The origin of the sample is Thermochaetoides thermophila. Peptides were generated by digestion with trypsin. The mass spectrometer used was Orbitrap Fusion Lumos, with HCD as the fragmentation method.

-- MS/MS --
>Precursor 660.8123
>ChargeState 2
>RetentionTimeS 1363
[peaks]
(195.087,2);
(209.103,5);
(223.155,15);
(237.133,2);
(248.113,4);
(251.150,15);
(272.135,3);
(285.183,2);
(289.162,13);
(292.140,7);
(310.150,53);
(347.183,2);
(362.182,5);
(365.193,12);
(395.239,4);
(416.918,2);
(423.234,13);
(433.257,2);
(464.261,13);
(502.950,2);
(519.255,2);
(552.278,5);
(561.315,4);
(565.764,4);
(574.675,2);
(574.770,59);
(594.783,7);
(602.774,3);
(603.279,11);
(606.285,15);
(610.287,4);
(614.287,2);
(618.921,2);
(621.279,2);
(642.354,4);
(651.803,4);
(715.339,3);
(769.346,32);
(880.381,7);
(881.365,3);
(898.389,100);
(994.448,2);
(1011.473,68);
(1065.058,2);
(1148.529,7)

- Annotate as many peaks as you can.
  898.389 y(7) | 1011.473 y(8) | 574.770 y(9) 2+ | 310.150 b(3) | 769.346 y(6) | 251.150 internal HI | 223.155 internal HI-CO | 606.285 y(5) | 289.162 y(2) | 423.234 b(4) | 292.140 b(3)-H2O | 1148.529 y(9) | 880.381 y(7)-H2O | 552.278 b(5) | 209.103 internal AH | 610.287 y(10) 2+ | 395.239 a(4) | 565.764 y(9)-H2O 2+ | 651.803 precursor-H2O 2+ | 715.339 b(6) | 272.135 y(2)-NH3 | 881.365 y(7)-NH3 | 519.255 y(4) | 994.448 y(8)-NH3

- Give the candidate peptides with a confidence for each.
  TAHIEYSTENR
Match probability: 0.99
Alternative assignments: nothing close

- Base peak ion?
  The peak at m/z 898.389 is assigned to y(7), which represents the last 7 residues (EYSTENR), charge 1+.